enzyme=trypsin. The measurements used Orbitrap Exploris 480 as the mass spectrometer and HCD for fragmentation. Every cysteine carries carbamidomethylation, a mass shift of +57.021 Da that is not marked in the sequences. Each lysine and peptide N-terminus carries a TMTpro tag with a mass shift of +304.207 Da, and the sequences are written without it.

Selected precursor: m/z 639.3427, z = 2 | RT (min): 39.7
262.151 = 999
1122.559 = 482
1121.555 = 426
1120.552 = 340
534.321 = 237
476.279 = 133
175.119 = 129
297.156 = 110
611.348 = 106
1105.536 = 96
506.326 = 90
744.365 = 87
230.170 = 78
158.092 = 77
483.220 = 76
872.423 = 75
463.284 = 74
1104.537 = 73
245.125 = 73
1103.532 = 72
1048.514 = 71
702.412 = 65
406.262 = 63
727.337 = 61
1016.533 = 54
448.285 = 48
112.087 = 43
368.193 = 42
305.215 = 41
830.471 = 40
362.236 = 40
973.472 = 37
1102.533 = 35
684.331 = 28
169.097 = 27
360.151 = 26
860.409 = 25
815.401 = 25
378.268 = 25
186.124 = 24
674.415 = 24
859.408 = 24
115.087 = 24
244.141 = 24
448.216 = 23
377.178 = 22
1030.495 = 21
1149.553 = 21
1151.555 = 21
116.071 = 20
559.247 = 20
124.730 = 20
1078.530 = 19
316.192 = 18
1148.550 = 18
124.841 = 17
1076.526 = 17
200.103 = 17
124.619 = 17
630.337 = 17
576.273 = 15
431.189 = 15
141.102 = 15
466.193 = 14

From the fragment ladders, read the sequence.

The neutral mass of the precursor (m/z 639.3427, 2+) is 1276.671 Da.

Series: y; read from: C-terminus; start: water plus a proton (19.018):
y1 175.119: +156.101 = R
y2 262.151: +87.032 = S
y3 377.178: +115.027 = D
y4 448.216: +71.038 = A
y5 576.273: +128.057 = Q
y7 744.365: +168.092 = possibly A + P
y8 815.401: +71.036 = A
y9 872.423: +57.022 = G
Gap between the last y ion and the whole peptide (MH+): 405.26 = T with the terminal +304.21

Stepping through the b ions from the N-terminus, beginning from a proton (1.007):
b1 406.262: +405.255 = T with the terminal +304.21
b2 463.284: +57.022 = G
b3 534.321: +71.037 = A
b5 702.412: +168.091 = possibly A + P
b6 830.471: +128.059 = Q
b ion 1016.533: +186.062 = possibly W, or A + D, or E + G
Taking water and the last b ion from MH+ leaves 243.13 = possibly R + S

That gives TGA<168.091>QADSR; these steps do not settle the rest.

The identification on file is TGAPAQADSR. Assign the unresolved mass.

Gap 168.091 -> PA (168.090)
Whole peptide: calculated 1276.670 Da, measured 1276.671.

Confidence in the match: firm, 99%
Fragment ions: [(175.12, "y1"), (262.15, "y2"), (377.18, "y3"), (448.22, "y4"), (576.27, "y5"), (744.37, "y7"), (815.40, "y8"), (872.42, "y9"), (406.26, "b1"), (463.28, "b2"), (534.32, "b3"), (702.41, "b5"), (830.47, "b6"), (1016.53, "b8"), (158.09, "y1-NH3"), (244.14, "y2-H2O"), (245.13, "y2-NH3"), (360.15, "y3-NH3"), (431.19, "y4-NH3"), (559.25, "y5-NH3"), (727.34, "y7-NH3"), (378.27, "a1"), (506.33, "a3"), (674.42, "a5"), (630.34, "parent-H2O++"), (141.10, "int AP-CO"), (169.10, "int AP"), (200.10, "int AQ"), (297.16, "int PAQ"), (368.19, "int APAQ"), (483.22, "int PAQAD"), (112.09, "imm R-NH3"), (305.22, "intact tag")]